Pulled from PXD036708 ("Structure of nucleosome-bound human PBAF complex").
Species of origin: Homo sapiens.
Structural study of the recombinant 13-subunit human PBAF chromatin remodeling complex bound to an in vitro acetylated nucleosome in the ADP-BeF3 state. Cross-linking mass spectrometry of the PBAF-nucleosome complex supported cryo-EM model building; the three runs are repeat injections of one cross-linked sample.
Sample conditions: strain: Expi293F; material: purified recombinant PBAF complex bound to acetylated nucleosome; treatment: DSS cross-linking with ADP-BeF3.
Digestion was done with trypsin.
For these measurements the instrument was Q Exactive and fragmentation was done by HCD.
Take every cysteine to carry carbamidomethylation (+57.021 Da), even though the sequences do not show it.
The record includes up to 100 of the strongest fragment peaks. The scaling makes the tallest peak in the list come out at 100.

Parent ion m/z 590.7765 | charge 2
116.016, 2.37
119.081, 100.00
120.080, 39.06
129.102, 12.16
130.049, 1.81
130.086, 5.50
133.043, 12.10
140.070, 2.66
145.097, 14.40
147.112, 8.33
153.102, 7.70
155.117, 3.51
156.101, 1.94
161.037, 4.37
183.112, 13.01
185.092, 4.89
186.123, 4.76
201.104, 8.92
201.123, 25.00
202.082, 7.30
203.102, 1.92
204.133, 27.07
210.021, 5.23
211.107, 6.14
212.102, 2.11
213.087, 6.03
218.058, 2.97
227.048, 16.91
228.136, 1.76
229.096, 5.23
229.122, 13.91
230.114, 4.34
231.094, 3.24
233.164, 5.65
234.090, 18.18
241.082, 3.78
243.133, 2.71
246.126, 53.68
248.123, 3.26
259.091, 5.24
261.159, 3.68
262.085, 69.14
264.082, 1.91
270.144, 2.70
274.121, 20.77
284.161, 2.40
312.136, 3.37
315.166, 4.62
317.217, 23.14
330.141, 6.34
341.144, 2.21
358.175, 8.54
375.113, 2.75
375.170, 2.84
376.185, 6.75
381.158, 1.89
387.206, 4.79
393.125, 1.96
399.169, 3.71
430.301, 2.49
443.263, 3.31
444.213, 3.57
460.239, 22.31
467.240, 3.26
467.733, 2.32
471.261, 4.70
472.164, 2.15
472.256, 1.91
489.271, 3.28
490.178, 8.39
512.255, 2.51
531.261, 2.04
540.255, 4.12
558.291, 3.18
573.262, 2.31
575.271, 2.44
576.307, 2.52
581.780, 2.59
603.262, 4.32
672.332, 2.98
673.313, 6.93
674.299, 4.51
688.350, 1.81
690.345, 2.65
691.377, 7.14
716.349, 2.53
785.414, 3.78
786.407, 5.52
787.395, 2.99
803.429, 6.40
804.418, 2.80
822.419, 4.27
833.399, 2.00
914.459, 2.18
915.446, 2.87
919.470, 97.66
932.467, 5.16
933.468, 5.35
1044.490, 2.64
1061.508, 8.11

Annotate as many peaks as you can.
919.47: y8+, 262.09: b2+, 204.13: y2+, 317.22: y3+, 460.24: y8++, 234.09: a2+, 129.10: y1-H2O+, 133.04: imm. C(cam), 490.18: b4+, 147.11: y1+, 691.38: y6+, 130.09: y1-NH3+, 387.21: internal CIL, 186.12: y2-H2O+, 603.26: internal PMTCI, 822.42: y7+, 540.26: y9++, 375.17: internal TCI, 375.11: internal MTC-H2O, 716.35: internal PMTCIL, 430.30: y4+, 472.16: b4-H2O+, 393.13: internal MTC

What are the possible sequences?
TCPMTCILGK
Probability correct: 0.99